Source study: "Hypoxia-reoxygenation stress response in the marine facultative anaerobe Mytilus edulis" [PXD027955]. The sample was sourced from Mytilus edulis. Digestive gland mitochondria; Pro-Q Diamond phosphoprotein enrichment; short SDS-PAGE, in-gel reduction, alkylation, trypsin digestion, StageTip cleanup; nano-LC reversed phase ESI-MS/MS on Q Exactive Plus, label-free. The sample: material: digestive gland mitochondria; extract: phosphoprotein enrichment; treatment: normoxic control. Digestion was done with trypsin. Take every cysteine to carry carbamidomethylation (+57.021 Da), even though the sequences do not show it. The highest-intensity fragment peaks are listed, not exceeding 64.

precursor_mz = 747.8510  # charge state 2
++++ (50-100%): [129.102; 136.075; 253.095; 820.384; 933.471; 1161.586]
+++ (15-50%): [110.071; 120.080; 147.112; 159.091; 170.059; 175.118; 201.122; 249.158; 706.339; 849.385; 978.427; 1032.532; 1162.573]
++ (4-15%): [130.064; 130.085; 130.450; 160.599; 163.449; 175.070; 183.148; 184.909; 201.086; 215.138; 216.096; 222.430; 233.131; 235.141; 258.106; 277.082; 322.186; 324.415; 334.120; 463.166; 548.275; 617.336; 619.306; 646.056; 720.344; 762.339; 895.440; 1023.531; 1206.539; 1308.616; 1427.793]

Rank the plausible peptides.
1. WM[Oxidation]EVINSATNSAR: 99%

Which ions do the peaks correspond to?
159.091: imm. W
175.118: y1
334.120: b2
463.166: b3
548.275: y5
619.306: y6
706.339: y7
820.384: y8
933.471: y9
1032.532: y10
1161.586: y11
1308.616: y12